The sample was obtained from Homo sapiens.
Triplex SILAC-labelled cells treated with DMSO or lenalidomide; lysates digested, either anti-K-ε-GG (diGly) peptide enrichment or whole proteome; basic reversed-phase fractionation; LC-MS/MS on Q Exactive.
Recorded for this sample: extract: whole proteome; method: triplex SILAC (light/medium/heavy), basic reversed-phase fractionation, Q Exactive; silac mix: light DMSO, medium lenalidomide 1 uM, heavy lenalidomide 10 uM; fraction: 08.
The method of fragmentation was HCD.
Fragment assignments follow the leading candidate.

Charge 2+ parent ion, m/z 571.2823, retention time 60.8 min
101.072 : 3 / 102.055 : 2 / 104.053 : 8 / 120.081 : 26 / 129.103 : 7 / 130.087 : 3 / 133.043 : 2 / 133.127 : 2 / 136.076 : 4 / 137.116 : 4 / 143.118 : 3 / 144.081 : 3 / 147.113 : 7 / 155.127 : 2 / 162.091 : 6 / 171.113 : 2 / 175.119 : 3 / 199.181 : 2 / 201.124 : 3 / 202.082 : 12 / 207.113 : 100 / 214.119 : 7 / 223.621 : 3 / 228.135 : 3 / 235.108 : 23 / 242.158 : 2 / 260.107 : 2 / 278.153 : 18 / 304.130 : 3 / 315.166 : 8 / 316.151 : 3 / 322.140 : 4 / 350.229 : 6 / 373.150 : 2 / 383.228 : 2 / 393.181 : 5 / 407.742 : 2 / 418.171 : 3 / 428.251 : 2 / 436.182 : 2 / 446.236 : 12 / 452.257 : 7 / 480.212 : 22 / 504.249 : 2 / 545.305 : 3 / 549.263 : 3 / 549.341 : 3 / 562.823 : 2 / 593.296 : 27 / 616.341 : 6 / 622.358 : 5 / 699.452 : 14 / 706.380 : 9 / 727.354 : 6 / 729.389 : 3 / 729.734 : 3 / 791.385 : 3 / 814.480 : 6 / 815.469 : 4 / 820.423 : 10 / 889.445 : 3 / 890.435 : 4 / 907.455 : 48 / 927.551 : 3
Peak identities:
mz,ion
147.113,y1+ +K
278.153,y2+ +M
393.181,y3+ +D
480.212,y4+ +S
593.296,y5+ +I
706.380,y6+ +I
820.423,y7+ +N
907.455,y8+ +S
235.108,b2+ +SF
322.140,b3+ +S
436.182,b4+ +N
549.263,b5+ +I
129.103,y1-H2O+
130.087,y1-NH3+
889.445,y8-H2O+
890.435,y8-NH3+
304.130,b3-H2O+
418.171,b4-H2O+
207.113,a2+
201.124,internal IS
202.082,internal SN
228.135,internal NI
315.166,internal SNI
316.151,internal ISD
428.251,internal SNII
104.053,imm. M
120.081,imm. F
Best match: SFSNIISDMK [high, 99%]
Modified residues: none; Elemental formula: C49H80N12O17S; Precursor mass error: +1.3 ppm; From protein: Small ribosomal subunit protein mS31 (MRPS31, Q92665); Protein positions: 200-209; Neutral mass: 1140.550 Da; Order not shown by the fragments: S1-F2